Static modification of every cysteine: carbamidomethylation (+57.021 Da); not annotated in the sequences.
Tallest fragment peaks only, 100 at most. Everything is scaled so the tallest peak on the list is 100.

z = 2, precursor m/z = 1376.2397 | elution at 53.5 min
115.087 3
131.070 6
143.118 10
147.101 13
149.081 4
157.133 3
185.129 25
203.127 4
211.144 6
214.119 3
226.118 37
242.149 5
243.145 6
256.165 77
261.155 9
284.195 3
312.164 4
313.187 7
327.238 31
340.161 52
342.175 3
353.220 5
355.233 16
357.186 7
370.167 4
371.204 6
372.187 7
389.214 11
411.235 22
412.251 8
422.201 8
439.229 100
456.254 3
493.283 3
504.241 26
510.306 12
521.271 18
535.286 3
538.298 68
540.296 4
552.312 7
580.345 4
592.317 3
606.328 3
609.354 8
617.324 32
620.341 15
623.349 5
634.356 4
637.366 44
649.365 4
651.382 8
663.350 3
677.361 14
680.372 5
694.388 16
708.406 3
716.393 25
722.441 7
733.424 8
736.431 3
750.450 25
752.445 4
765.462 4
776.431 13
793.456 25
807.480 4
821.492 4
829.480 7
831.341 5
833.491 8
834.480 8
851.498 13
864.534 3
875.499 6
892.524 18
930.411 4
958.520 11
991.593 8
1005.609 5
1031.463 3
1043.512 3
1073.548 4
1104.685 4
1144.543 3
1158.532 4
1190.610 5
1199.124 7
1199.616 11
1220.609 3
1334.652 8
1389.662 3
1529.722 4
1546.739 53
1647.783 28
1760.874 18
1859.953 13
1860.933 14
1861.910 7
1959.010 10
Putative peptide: LAAVPQNVVVLTPDNFDEIVLDQNK - 99%
Modifications: none | Molecular formula: C123H199N31O40 | Calculated monoisotopic mass: 2750.4491 Da | Mass error: +5.7 ppm | Bonds covered: 20 of 24 | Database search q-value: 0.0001 | Precursor neutral mass: 2750.465 Da | Residues whose order the peaks leave open: L1-A2, P5-Q6, P13-D14, N24-K25
Marked peaks: 261.155 y(2)+ | 389.214 y(3)+ | 504.241 y(4)+ | 617.324 y(5)+ | 716.393 y(6)+ | 829.480 y(7)+ | 958.520 y(8)+ | 1073.548 y(9)+ | 1220.609 y(10)+ | 1334.652 y(11)+ | 1546.739 y(13)+ | 1647.783 y(14)+ | 1760.874 y(15)+ | 1859.953 y(16)+ | 1959.010 y(17)+ | 1199.124 y(21)++ | 185.129 b(2)+ | 256.165 b(3)+ | 355.233 b(4)+ | 580.345 b(6)+ | 694.388 b(7)+ | 793.456 b(8)+ | 892.524 b(9)+ | 991.593 b(10)+ | 1104.685 b(11)+ | 243.145 y(2)-H2O+ | 371.204 y(3)-H2O+ | 372.187 y(3)-NH3+ | 1529.722 y(13)-NH3+ | 1190.610 y(21)-NH3++ | 677.361 b(7)-NH3+ | 776.431 b(8)-NH3+ | 875.499 b(9)-NH3+ | 157.133 a(2)+ | 327.238 a(4)+ | 765.462 a(8)+ | 864.534 a(9)+ | 214.119 int(NV) | 226.118 int(PQ) | 242.149 int(AAV) | 313.187 int(NVV) | 340.161 int(PQN) | 342.175 int(QNV) | 439.229 int(VPQN) | 538.298 int(PQNVV) | 637.366 int(PQNVVV) | 1199.616 y(21)++ isotope

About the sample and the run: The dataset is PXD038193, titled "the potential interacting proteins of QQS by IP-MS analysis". Material from Arabidopsis thaliana was analysed. Recorded for this sample: material: anthers; time: flower stage 12-15; genotype: wild type; extract: anti-FLAG immunoprecipitation. Digestion was done with trypsin. Measured on LTQ (HCD).